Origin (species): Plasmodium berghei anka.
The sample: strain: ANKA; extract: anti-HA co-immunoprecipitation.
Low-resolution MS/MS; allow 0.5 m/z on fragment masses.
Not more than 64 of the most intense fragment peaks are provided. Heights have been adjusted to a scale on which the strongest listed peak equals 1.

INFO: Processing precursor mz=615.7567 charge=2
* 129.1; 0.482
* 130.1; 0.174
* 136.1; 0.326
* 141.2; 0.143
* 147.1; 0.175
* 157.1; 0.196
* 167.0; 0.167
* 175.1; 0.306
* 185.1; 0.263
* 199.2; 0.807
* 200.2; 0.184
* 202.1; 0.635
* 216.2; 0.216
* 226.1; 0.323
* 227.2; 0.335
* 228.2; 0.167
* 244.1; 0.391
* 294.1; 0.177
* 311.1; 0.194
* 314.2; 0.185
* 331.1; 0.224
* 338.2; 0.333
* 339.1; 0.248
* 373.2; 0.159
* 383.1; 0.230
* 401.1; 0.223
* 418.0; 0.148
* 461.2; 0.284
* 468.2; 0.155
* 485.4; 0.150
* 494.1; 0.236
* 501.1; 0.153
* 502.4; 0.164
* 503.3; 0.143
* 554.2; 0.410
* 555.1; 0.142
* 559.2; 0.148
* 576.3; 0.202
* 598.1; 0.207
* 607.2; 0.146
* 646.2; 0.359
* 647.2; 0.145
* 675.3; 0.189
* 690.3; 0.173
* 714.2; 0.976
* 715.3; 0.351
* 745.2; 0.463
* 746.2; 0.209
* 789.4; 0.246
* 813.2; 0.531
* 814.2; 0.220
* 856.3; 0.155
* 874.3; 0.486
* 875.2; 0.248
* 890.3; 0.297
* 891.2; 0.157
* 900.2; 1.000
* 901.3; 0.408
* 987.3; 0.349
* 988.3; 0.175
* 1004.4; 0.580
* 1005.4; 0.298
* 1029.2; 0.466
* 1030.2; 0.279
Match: SNESVC[Carbamidomethyl]SEYR (99%)
Calculated mass: 1229.4983 Da
Matched intensity: 38%
Cleavages seen: 7 of 9
Observed mass: 1229.499 Da
Fragment matches:
136.1  immonium Y
157.1  y1-H2O
175.1  y1
202.1  b2
331.1  b3
338.2  y2
401.1  b4-NH3
418.0  b4
554.2  y4
555.1  y4 isotope
714.2  y5
715.3  y5 isotope
813.2  y6
814.2  y6 isotope
900.2  y7
901.3  y7 isotope
1029.2  y8
1030.2  y8 isotope